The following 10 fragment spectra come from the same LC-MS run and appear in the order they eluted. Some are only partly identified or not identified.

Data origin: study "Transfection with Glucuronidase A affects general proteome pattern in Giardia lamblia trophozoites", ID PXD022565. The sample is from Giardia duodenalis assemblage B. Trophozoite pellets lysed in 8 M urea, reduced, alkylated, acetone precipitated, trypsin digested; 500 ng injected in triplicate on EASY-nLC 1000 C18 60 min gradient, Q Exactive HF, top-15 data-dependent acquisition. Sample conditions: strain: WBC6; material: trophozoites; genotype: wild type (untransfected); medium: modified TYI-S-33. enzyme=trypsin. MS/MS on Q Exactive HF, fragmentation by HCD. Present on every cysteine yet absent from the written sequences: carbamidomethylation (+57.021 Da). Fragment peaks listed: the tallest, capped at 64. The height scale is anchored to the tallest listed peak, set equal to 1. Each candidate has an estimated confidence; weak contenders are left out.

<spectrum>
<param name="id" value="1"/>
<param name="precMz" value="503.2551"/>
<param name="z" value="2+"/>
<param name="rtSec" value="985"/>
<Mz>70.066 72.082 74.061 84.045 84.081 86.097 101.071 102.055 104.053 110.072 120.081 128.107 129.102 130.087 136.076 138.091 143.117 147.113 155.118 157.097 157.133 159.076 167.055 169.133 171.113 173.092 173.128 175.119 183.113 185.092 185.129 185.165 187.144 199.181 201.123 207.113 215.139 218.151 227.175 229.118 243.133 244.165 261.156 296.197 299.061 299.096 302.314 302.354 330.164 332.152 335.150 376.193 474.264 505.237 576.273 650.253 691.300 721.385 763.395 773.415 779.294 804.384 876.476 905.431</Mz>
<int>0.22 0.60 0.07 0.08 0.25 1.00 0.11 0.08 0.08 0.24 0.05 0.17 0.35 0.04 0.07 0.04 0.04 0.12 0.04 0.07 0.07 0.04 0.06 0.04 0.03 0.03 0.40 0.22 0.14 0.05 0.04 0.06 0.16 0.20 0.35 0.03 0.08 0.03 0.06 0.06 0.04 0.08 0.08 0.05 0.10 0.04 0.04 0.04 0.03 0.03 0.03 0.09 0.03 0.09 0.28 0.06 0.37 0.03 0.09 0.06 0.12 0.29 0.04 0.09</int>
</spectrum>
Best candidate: VTLDAENSR picked at isotope +1
Conf.: firm, 99%
PTMs: none | Calculated monoisotopic mass: 1003.4934 Da | Bond coverage: 7 of 8
Annotation: imm. V 72.082; imm. T 74.061; imm. E-H2O 84.045; imm. L/I 86.097; imm. E 102.055; a2 173.128; y1 175.119; b2-H2O 183.113; internal TL-CO 187.144; b2 201.123; internal TL 215.139; internal LD 229.118; b3-H2O 296.197; internal TLD 330.164; y3 376.193; y4 505.237; y5 576.273; y6 691.300; y7 804.384; y8 905.431

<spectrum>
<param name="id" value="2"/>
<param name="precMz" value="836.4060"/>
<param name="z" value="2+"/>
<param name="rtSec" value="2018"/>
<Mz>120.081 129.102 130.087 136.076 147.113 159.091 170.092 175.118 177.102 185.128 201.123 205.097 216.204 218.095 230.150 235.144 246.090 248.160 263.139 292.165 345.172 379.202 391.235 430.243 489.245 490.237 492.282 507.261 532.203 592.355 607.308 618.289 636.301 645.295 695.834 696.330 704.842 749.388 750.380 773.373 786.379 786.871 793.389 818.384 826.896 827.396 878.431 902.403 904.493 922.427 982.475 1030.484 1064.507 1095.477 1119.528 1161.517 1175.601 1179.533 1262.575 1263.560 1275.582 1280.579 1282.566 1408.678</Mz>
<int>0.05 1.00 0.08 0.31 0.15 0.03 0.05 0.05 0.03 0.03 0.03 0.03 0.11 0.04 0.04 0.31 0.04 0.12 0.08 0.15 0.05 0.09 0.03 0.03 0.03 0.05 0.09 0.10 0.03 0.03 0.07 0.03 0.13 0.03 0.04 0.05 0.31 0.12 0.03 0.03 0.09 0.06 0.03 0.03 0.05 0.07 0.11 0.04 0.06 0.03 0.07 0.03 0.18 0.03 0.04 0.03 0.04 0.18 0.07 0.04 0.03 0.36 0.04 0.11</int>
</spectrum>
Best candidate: VYKTDWEIEQMTK picked at isotope +1
Conf.: firm, 99%
PTMs: none | Calculated monoisotopic mass: 1669.8022 Da | Bond coverage: 12 of 12 | Protein match: Xaa-Pro dipeptidase (QR46_0321, A0A132NZV2)
Annotation: y1-H2O 129.102; y1-NH3 130.087; imm. Y 136.076; y1 147.113; imm. W 159.091; y2-H2O 230.150; a2 235.144; y2 248.160; b2 263.139; internal YK 292.165; y3 379.202; b3 391.235; y4-H2O 489.245; y4-NH3 490.237; b4 492.282; y4 507.261; internal TDWE 532.203; b5 607.308; y5-H2O 618.289; y5 636.301; y11-H2O^2 695.834; y11-NH3^2 696.330; y11^2 704.842; y6 749.388; y12^2 786.379; b6 793.389; parent-H2O^2 826.896; parent-NH3^2 827.396; y7 878.431; b7 922.427; y8 1064.507; y9-H2O 1161.517; y9 1179.533; y10-H2O 1262.575; y10-NH3 1263.560; b10-NH3 1275.582; y10 1280.579; y11 1408.678

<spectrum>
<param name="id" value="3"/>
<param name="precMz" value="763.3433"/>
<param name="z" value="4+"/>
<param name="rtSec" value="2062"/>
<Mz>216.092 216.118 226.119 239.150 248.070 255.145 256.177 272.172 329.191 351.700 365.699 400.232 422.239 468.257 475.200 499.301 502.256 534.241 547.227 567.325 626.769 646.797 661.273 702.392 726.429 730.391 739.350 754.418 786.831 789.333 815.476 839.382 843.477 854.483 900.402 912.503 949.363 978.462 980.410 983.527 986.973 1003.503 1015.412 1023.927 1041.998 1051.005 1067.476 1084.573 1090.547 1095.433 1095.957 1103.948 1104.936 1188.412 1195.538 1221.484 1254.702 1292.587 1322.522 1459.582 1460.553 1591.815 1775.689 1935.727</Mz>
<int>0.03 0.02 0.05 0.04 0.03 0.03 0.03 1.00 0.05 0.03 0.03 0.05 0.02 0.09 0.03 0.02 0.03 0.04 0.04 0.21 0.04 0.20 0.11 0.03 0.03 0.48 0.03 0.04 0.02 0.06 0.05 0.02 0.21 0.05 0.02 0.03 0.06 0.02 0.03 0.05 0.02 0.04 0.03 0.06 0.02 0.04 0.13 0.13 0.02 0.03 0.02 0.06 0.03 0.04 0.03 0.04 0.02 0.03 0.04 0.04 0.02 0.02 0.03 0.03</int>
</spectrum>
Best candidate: VRPDVYICSCNLIHTGSQCQNCDPR picked at isotope +1
Conf.: firm, 99%
PTMs: only the fixed ones | Calculated monoisotopic mass: 3048.3423 Da | Bond coverage: 18 of 24
Annotation: b4-NH3^2 226.119; b2-NH3 239.150; internal CS 248.070; y2-NH3 255.145; b2 256.177; y2 272.172; b6^2 365.699; b7^2 422.239; b4 468.257; internal SCNL 475.200; b8^2 502.256; y4 547.227; b5 567.325; y5 661.273; a6 702.392; b6 730.391; b12^2 739.350; y13^2 786.831; y6 789.333; a7 815.476; b7 843.477; y15^2 900.402; y7 949.363; b17-NH3^2 978.462; y16^2 980.410; b17^2 986.973; b8 1003.503; y17-NH3^2 1015.412; y17^2 1023.927; b18-H2O^2 1041.998; b18^2 1051.005; b9 1090.547; y18-NH3^2 1095.433; y18^2 1103.948; y10 1221.484; y11 1322.522; y12 1459.582

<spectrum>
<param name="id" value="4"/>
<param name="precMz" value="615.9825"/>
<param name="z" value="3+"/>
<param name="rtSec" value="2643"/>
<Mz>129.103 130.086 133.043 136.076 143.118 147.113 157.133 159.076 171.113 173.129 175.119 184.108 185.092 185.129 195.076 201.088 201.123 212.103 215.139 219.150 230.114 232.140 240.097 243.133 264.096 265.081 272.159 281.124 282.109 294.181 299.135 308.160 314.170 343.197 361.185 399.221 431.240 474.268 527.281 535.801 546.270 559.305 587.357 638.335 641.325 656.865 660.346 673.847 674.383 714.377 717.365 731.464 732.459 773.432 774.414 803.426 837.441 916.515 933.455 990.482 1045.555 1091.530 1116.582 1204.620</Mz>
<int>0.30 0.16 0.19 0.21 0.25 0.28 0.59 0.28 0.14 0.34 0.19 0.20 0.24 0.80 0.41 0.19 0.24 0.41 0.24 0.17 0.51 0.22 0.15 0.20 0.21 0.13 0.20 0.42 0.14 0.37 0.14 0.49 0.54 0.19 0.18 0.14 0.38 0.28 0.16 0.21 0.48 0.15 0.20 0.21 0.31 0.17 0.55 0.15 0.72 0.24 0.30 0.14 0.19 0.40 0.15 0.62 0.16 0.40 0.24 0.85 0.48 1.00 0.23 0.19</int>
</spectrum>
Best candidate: NPSISAAITGCLTQHFK picked at isotope +1
Conf.: firm, 99%
PTMs: only the fixed ones | Calculated monoisotopic mass: 1843.9251 Da | Bond coverage: 15 of 16
Annotation: y1-H2O 129.103; y1-NH3 130.086; imm. C(cam) 133.043; y1 147.113; internal AI-CO 157.133; internal SA 159.076; internal SI-CO 173.129; a2 184.108; internal PS 185.092; internal AI 185.129; b2-NH3 195.076; internal SI 201.123; b2 212.103; internal IT 215.139; internal TQ 230.114; internal ISA 272.159; b3-H2O 281.124; b3-NH3 282.109; y2 294.181; b3 299.135; internal LTQ 343.197; y3 431.240; internal PSISAA 527.281; y9^2 546.270; y4 559.305; y11^2 638.335; b7 641.325; y5 660.346; y12^2 673.847; y13^2 717.365; y6 773.432; b9-H2O 837.441; y7 933.455; y8 990.482; y9 1091.530; y10 1204.620

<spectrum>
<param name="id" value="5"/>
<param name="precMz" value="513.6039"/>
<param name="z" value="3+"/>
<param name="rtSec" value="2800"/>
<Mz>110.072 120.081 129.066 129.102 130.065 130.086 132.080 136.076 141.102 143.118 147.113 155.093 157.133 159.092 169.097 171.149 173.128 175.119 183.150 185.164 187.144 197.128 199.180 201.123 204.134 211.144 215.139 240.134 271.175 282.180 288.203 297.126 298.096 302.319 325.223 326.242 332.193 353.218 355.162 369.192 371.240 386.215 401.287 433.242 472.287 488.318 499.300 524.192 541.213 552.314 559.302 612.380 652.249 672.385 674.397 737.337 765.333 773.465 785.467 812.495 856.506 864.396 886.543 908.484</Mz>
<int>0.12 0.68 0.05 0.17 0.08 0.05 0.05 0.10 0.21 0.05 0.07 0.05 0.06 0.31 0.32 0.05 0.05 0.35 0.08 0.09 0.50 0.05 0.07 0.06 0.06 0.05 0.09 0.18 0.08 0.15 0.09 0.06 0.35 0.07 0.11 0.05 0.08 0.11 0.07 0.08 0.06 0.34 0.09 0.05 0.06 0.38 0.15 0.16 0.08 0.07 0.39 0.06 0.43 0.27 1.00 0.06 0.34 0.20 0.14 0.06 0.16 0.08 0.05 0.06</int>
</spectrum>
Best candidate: HCPEQLVWSIIR picked at isotope +1
Conf.: firm, 99%
PTMs: only the fixed ones | Calculated monoisotopic mass: 1536.7871 Da | Bond coverage: 9 of 11
Annotation: imm. H 110.072; imm. W 159.092; internal SI-CO 173.128; y1 175.119; internal SI 201.123; y2-NH3 271.175; y2 288.203; b2 298.096; internal PEQ 355.162; y3 401.287; y4 488.318; b4 524.192; b5 652.249; y5 674.397; a6 737.337; b6 765.333; y6 773.465; b7 864.396; y7 886.543

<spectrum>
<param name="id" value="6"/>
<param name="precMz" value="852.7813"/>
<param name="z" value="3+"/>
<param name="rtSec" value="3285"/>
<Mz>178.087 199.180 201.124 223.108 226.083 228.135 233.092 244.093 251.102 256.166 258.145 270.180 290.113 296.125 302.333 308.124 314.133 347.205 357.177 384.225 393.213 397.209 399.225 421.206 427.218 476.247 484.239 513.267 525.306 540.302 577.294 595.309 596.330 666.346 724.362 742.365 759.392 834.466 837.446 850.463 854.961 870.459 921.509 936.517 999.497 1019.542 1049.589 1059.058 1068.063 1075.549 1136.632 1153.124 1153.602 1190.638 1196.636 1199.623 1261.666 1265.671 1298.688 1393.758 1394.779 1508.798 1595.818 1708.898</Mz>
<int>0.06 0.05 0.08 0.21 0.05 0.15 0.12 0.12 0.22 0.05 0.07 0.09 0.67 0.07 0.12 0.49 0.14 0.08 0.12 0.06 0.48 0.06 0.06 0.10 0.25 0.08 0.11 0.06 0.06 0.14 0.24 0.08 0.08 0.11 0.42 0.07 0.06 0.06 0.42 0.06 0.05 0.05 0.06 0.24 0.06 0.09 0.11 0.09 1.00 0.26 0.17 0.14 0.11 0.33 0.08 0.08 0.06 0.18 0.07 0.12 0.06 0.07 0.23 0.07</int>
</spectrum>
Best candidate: YSGLPSELISDKESLVLFTEATR picked at isotope +1
Conf.: firm, 99%
PTMs: none | Calculated monoisotopic mass: 2554.3166 Da | Bond coverage: 18 of 22
Annotation: internal IS 201.124; a2 223.108; b2-H2O 233.092; b2 251.102; internal KE 258.145; b3-H2O 290.113; internal PSE-H2O 296.125; b3 308.124; internal PSE 314.133; y3 347.205; a4 393.213; b4 421.206; internal LPSE 427.218; y4 476.247; y9^2 525.306; internal PSELI 540.302; y5 577.294; y6 724.362; y7 837.446; y15^2 854.961; y8 936.517; y18^2 1019.542; y9 1049.589; y19-H2O^2 1059.058; y19^2 1068.063; y10 1136.632; y21^2 1153.124; y22^2 1196.636; y11 1265.671; y12 1393.758; y13 1508.798; y14 1595.818; y15 1708.898

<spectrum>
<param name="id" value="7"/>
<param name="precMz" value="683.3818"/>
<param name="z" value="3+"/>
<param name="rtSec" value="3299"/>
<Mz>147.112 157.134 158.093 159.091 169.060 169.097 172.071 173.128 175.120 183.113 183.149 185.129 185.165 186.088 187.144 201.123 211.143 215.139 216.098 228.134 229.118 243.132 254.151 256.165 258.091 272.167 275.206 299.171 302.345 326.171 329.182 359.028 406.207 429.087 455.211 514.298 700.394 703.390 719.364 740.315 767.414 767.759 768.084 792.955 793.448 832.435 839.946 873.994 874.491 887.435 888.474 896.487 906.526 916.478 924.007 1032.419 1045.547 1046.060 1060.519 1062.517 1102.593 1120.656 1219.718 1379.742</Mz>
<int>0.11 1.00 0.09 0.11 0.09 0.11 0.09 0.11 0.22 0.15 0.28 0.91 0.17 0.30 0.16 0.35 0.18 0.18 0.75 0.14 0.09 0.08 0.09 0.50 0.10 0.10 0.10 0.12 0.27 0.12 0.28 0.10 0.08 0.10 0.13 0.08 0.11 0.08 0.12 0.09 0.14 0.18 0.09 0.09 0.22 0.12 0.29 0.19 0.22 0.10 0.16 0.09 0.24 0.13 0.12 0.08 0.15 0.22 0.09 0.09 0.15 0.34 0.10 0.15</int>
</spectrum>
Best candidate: ALAIGNQCVTIIEFLEKK picked at isotope +1
Conf.: firm, 99%
PTMs: only the fixed ones | Calculated monoisotopic mass: 2046.1183 Da | Bond coverage: 10 of 17 | Protein match: Proteasome subunit alpha type (QR46_2502, A0A132NTU2)
Annotation: y1 147.112; a2 157.134; b2 185.129; b3 256.165; y2 275.206; y6 793.448; y14^2 839.946; y15^2 896.487; y7 906.526; y9 1120.656; y10 1219.718; y11 1379.742

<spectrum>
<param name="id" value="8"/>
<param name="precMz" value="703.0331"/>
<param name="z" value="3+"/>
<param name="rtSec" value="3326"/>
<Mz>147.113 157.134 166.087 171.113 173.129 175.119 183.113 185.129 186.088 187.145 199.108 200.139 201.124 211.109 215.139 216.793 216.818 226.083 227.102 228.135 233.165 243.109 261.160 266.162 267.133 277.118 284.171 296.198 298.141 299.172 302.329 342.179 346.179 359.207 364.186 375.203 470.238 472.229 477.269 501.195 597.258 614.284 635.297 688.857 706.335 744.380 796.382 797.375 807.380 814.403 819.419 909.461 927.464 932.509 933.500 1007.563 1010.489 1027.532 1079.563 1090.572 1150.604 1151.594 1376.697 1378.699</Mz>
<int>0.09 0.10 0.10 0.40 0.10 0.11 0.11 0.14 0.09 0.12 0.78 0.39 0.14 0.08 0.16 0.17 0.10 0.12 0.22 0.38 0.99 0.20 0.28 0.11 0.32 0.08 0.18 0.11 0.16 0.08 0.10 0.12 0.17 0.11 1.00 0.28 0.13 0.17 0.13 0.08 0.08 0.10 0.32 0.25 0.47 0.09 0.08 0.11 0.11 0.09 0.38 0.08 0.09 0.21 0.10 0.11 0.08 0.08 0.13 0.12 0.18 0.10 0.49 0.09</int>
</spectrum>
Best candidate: FINLNQPEAFLIAYGMHK picked at isotope +1
Conf.: firm, 98%
PTMs: none | Calculated monoisotopic mass: 2105.0768 Da | Bond coverage: 12 of 17
Annotation: y1 147.113; a2 233.165; b2 261.160; y2-H2O 266.162; y2 284.171; internal PEA 298.141; internal NLN 342.179; b3 375.203; internal NLNQ 470.238; y4 472.229; y5 635.297; y12^2 688.857; y6 706.335; y13-NH3^2 744.380; y7 819.419; y8 932.509; b9-NH3 1010.489; b9 1027.532; y9 1079.563; y10 1150.604; y12 1376.697

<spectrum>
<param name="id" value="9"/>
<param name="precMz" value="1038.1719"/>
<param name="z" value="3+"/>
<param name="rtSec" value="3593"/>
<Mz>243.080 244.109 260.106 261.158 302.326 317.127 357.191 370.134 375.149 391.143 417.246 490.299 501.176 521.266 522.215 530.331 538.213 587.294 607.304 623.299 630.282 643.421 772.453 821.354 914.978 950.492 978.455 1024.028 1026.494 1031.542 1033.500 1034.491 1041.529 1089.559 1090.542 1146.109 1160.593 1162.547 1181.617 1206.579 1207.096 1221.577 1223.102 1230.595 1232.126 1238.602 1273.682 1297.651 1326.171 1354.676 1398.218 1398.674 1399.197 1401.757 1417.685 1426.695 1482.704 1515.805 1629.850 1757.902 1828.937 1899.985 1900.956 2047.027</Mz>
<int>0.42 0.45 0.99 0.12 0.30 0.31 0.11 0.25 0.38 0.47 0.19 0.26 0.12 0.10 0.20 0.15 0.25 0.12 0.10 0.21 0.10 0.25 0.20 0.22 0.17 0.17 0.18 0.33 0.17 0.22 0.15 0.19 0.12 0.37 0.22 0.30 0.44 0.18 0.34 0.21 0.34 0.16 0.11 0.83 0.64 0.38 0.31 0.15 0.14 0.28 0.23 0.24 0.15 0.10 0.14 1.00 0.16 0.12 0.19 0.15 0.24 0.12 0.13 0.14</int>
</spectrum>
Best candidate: MQGSGGMTALMFAAQNNKIECVELLLER picked at isotope +1
Conf.: firm, 99%
PTMs: only the fixed ones | Calculated monoisotopic mass: 3110.5021 Da | Bond coverage: 23 of 27
Annotation: b2-NH3 243.080; b2 260.106; b3 317.127; y3 417.246; b6-NH3 501.176; y4 530.331; y5 643.421; y6 772.453; y15^2 914.978; y16^2 950.492; y17^2 1024.028; y8 1031.542; y18^2 1089.559; y19^2 1146.109; y9 1160.593; y20^2 1181.617; y21^2 1232.126; y10 1273.682; y22^2 1297.651; y23^2 1326.171; y24^2 1354.676; y25^2 1398.218; y11 1401.757; y26-H2O^2 1417.685; y26^2 1426.695; y12 1515.805; y13 1629.850; y14 1757.902; y15 1828.937; y16 1899.985; y17 2047.027

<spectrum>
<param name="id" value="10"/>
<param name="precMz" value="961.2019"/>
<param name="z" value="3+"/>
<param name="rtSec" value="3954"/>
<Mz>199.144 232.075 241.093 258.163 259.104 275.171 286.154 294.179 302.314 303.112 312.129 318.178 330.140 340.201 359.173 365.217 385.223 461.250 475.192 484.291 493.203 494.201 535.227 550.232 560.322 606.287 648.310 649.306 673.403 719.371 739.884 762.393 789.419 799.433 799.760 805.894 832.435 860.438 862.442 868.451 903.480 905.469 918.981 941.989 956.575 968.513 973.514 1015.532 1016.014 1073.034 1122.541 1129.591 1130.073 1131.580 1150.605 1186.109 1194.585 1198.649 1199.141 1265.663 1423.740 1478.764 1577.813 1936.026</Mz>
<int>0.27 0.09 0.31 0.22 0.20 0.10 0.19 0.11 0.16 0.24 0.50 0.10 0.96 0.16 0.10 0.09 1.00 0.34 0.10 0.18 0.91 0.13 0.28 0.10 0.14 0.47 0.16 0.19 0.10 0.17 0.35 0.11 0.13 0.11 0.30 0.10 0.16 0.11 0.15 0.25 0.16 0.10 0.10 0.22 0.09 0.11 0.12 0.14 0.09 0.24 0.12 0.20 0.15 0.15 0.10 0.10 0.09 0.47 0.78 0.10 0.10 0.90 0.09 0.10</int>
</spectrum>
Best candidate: VVWVPPAYGN[Deamidated]FIISAGHDGLLLVWQK picked at isotope +1
Conf.: tentative, 50%
Other possibilities: VVWVPPAYGNFIISAGHDGLLLVWQK picked at isotope +2 (tentative, 40%)
Deamidation and a 13C precursor both add about 1 Da.
Annotation under the best match: b2 199.144; y2 275.171; internal VPP 294.179; internal VPPA 365.217; b3 385.223; y3 461.250; b4 484.291; y4 560.322; y5 673.403; b17^2 905.469; y21^2 1150.605; y22^2 1199.141